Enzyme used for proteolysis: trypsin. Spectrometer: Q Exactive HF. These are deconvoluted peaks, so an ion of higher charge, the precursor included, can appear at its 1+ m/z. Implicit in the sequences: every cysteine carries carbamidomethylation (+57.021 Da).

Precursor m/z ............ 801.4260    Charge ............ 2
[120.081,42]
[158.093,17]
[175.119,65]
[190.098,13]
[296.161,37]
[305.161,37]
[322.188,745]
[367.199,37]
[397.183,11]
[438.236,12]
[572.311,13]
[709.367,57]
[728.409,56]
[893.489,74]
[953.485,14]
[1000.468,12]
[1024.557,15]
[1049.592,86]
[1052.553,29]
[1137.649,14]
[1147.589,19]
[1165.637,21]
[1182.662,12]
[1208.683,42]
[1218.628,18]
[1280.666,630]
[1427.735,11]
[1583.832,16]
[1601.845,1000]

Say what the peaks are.
175.119 -> y1, 322.188 -> y2, 893.489 -> y7, 1049.592 -> y8, 296.161 -> b3, 367.199 -> b4, 438.236 -> b5, 709.367 -> b7, 953.485 -> b9, 1052.553 -> b10, 1165.637 -> b11, 1280.666 -> b12, 1427.735 -> b13, 158.093 -> y1-NH3, 305.161 -> y2-NH3, 1147.589 -> y9-NH3, 1218.628 -> y10-NH3, 1024.557 -> a10, 1137.649 -> a11, 1601.845 -> p, 572.311 -> int(PFVID), 120.081 -> Imm-F

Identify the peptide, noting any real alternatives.
[Gln->pyro-Glu]-QALAADRPFVIDFR
Confidence: 99%

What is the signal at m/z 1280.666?
The signal at m/z 1280.666 corresponds to b12, namely the first 12 residues (QALAADRPFVID), charge 1+.

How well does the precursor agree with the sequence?
A theoretical m/z of 801.4254 puts the error at +0.8 ppm.